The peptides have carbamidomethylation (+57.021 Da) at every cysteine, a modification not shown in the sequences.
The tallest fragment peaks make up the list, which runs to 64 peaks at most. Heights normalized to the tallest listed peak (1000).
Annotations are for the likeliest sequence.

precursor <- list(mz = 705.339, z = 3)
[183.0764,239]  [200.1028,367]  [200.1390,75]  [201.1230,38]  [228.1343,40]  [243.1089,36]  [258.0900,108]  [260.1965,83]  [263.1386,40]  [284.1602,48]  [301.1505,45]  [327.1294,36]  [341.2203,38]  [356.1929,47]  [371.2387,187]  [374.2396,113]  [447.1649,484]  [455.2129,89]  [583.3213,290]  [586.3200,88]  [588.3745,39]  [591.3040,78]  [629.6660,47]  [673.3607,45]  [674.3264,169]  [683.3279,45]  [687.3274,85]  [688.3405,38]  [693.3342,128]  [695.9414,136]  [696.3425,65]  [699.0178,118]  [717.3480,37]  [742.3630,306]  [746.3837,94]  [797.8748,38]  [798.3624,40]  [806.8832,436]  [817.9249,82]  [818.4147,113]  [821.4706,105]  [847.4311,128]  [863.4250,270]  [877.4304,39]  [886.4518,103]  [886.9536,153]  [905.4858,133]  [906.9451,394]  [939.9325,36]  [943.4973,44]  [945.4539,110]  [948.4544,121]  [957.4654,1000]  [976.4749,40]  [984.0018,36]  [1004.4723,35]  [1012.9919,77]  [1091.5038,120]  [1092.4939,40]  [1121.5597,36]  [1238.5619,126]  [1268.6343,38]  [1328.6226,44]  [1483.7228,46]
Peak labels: [(957.4654, "y(16)++"), (806.8832, "y(13)++"), (906.9451, "y(15)++"), (200.1028, "b(2)"), (742.3630, "y(12)++"), (863.4250, "y(14)++"), (183.0764, "b(2)-NH3"), (905.4858, "y(7)"), (948.4544, "y(16)-H2O++"), (374.2396, "y(3)"), (586.3200, "y(5)"), (260.1965, "y(2)"), (1012.9919, "y(17)-NH3++"), (200.1390, "NL-CO internal"), (1483.7228, "y(12)"), (301.1505, "b(3)"), (228.1343, "NL internal"), (1268.6343, "y(10)"), (797.8748, "y(13)-H2O++"), (201.1230, "SL internal"), (717.3480, "b(7)"), (1121.5597, "y(9)"), (327.1294, "PDN internal")]
Peptide matches:
  AQTSLESQFTDRYPDNLK selected as M+1	probable, 90%
Modifications: none | Formula: C91H141N25O33 | Theoretical neutral mass: 2112.0124 Da | Intensity explained: 51% | Source protein: Thyroid transcription factor 1-associated protein 26 (CCDC59, Q9P031) | Position in protein: 77-94 | Residues the ladder does not order: A1-Q2, T10-D11, R12-Y13, P14-D15, L17-K18

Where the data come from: Sample source (organism): Homo sapiens. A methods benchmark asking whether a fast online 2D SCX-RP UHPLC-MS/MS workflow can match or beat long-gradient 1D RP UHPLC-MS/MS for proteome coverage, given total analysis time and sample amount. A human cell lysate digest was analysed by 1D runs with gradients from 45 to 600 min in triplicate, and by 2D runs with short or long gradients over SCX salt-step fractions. Recorded for this sample: material: cell lysate tryptic digest; method: 1D RP UHPLC-MS/MS, 600 min gradient. Protein digestion was performed with trypsin. Peptide fragmentation: HCD.